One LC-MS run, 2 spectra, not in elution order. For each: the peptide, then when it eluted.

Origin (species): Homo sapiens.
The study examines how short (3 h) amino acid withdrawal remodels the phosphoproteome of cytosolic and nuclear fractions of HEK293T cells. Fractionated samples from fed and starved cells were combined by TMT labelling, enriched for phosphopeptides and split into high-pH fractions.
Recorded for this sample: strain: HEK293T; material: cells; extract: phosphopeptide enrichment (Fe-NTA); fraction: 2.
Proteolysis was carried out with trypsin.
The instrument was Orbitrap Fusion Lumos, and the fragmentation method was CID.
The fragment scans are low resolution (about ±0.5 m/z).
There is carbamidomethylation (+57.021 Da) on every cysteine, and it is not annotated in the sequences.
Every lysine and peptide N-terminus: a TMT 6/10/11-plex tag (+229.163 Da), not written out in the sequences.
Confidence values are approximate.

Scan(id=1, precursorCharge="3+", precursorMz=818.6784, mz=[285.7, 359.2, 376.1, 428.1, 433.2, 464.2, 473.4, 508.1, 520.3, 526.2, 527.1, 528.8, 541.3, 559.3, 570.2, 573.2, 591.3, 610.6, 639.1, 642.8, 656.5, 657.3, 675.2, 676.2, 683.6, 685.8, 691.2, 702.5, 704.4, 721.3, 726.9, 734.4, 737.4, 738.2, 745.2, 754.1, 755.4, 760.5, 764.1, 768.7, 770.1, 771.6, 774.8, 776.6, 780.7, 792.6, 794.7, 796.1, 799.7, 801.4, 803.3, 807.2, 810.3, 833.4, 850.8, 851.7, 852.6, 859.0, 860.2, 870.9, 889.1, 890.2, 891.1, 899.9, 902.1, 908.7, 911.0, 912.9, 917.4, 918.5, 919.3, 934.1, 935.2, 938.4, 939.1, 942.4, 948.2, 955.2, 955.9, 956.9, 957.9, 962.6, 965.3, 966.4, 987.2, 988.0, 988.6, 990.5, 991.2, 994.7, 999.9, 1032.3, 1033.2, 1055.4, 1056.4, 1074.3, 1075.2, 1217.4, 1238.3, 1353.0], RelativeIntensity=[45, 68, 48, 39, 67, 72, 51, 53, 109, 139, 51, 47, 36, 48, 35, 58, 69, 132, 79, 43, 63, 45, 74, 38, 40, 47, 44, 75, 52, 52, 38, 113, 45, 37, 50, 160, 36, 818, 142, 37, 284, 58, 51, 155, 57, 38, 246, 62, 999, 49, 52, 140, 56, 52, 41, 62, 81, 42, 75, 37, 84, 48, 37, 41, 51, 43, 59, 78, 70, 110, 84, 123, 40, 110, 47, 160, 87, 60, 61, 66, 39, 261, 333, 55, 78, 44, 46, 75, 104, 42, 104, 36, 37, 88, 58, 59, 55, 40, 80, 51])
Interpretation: QDDSPSGASYGQDYDLS[Phospho]PSR
Assignment confidence: fairly confident, 90%
Other candidates: QDDSPSGASYGQDYDLSPS[Phospho]R - doubtful, 10%
The peaks do not settle the modification site.
Assigned peaks (best match): y3 (359.2), y4-H3PO4 (428.1), b2 (473.4), y4 (526.2), y4+i (527.1), y5-H3PO4 (541.3), y6-H3PO4 (656.5), y12^2 (734.4), y6 (754.1), b13-H2O^2 (760.5), y13^2 (770.1), y7 (917.4), y17^2 (934.1), y18-H3PO4^2 (942.4), b16^2 (965.3), y18^2 (991.2), y8 (1032.3), y10 (1217.4)
Elution time: 39.4 minutes

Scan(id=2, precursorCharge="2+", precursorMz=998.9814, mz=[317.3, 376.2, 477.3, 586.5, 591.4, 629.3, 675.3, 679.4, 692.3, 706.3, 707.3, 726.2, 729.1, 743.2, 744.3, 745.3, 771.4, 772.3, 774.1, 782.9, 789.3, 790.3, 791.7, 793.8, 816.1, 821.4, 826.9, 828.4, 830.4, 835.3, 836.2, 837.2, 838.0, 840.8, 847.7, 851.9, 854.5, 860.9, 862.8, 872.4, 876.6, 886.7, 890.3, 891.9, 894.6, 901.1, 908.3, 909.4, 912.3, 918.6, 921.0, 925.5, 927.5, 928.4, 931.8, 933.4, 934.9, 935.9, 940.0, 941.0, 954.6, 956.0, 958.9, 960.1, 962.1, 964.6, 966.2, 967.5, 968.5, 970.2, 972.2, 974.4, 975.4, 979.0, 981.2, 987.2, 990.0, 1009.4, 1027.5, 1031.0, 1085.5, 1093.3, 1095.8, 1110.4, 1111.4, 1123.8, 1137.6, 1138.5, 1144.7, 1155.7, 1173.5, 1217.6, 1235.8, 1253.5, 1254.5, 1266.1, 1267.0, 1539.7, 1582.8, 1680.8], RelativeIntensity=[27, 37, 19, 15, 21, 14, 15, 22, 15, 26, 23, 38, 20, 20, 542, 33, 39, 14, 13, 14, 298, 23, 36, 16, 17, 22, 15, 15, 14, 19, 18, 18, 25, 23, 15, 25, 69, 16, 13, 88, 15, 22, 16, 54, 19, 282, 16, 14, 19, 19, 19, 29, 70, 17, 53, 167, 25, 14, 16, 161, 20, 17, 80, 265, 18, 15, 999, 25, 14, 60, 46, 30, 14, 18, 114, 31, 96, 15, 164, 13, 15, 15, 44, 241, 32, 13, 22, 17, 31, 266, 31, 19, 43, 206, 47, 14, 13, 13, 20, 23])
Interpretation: SPQSDPADT[Phospho]PTNTK
Assignment confidence: confident, 98%
Other candidates: none close
Assigned peaks: y1 (376.2), y3 (591.4), y11-H3PO4^2 (679.4), b5-H2O (726.2), b5 (744.3), b5+i (745.3), y5-H2O (771.4), y5 (789.3), y5+i (790.3), y13-H3PO4^2 (791.7), y13^2 (840.8), y6-H3PO4 (872.4), y6 (970.2), precursor-H2O^2 (990.0), b8 (1027.5), b9-H3PO4 (1110.4), b9-H3PO4+i (1111.4), y9-H3PO4 (1155.7), y9 (1253.5), y9+i (1254.5), y13 (1680.8)
Elution time: 12.8 minutes